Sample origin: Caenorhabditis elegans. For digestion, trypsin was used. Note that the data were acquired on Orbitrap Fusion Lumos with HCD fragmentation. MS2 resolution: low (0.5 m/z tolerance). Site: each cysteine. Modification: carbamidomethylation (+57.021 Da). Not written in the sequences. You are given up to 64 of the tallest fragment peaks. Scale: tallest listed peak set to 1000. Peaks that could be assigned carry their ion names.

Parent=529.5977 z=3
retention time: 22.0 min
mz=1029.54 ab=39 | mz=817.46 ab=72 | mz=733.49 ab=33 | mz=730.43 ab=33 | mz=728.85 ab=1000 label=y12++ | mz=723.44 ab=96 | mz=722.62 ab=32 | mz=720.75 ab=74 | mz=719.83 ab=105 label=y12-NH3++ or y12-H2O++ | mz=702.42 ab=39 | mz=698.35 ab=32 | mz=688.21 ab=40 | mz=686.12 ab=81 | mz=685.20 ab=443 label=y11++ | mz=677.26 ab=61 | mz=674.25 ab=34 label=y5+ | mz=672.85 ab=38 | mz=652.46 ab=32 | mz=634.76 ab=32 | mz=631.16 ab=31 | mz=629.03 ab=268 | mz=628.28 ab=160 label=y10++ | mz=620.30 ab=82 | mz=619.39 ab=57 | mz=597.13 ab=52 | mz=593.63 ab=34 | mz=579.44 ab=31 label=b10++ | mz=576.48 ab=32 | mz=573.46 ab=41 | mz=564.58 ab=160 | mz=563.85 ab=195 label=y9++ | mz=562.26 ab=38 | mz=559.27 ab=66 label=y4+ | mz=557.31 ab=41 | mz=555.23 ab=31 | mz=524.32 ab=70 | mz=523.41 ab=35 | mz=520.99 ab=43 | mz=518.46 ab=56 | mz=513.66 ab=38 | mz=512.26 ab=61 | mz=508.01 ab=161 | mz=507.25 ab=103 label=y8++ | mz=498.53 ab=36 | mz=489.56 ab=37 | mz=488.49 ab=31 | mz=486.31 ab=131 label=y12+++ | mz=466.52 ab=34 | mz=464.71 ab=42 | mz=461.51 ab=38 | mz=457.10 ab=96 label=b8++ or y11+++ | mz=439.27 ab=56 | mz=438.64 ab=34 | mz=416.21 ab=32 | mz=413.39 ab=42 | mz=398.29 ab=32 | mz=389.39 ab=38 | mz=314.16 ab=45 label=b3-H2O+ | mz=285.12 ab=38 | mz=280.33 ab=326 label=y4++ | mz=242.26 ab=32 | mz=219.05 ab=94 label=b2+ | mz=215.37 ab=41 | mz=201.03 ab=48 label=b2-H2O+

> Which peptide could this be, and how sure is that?
MSLELHMADERVR (99%)

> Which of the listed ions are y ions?
y4, y5, y8, y9, y10, y11 and y12.

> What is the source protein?
NADH dehydrogenase [ubiquinone] 1 beta subcomplex subunit 6 (ndub-6, Q23597), residues 41 to 53.